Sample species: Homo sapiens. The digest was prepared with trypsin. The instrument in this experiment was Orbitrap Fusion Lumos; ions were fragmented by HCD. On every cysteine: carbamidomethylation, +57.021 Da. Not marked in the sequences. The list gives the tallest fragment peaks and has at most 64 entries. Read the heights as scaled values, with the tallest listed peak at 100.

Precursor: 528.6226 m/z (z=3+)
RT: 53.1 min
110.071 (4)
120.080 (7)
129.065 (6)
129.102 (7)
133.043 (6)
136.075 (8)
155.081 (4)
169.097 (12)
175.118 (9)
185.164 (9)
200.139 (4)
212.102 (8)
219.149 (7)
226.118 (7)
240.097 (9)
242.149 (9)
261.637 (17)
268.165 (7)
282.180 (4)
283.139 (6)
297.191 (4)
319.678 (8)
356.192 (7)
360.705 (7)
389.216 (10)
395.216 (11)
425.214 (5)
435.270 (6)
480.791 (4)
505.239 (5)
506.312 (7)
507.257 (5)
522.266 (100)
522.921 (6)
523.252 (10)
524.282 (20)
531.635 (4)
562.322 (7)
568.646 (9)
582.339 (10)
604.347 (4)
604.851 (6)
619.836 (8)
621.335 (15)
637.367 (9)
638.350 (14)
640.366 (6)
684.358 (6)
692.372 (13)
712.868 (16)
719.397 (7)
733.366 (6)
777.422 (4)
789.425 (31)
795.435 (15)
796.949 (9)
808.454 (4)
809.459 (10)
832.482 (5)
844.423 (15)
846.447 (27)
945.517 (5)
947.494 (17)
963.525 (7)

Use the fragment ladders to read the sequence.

The neutral mass is 1582.846 Da for the 3+ precursor at m/z 528.6226.

y series | from C-terminus | start H2O + H+ (19.018):
y1 175.118: +156.100 = R
y3 425.214: +250.096 = a mass that would fit S + Y
y4 522.266: +97.052 = P
y5 621.335: +99.069 = V
y6 692.372: +71.037 = A
y7 789.425: +97.053 = P
y8 846.447: +57.022 = G
y9 947.494: +101.047 = T
From the last y ion to the whole peptide (MH+): 636.36 = residues left unassigned

Series: b; read from: N-terminus; start: a proton (1.007):
b2 242.149: +241.142 = a mass that would fit L/I + Q
b3 356.192: +114.043 = N
b5 524.282: +168.090 = a mass that would fit A + P
b6 637.367: +113.085 = L/I
b8 795.435: +158.068 = a mass that would fit A + S, or G + T
b10 963.525: +168.090 = a mass that would fit A + P

So far the sequence reads {241.142}N{168.090}LTGPAVP{250.096}R, with masses in place of the unread parts. Leu and Ile weigh the same, so both are written L.

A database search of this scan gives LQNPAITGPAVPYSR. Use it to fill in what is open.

LQ weighs 241.143, for the gap of 241.142.
PA weighs 168.090, for the gap of 168.090.
YS weighs 250.095, for the gap of 250.096.
Whole peptide: calculated 1582.847 Da, measured 1582.846.

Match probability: 99%
Fragment annotation:
ion	m/z
Imm-Y	136.08
int(GP)	155.08
int(PA)	169.10
y1	175.12
int(NP)	212.10
int(GPA)	226.12
b2	242.15
y4++	261.64
int(PAV)	268.17
int(PAI)	282.18
int(NPA)	283.14
b3	356.19
y7++	395.22
y3	425.21
y4-NH3	505.24
b5-NH3	507.26
y4	522.27
b5	524.28
y5	621.34
b6	637.37
y6	692.37
b8-H2O	777.42
y7	789.43
b8	795.44
y8	846.45
b10-H2O	945.52
y9	947.49
b10	963.53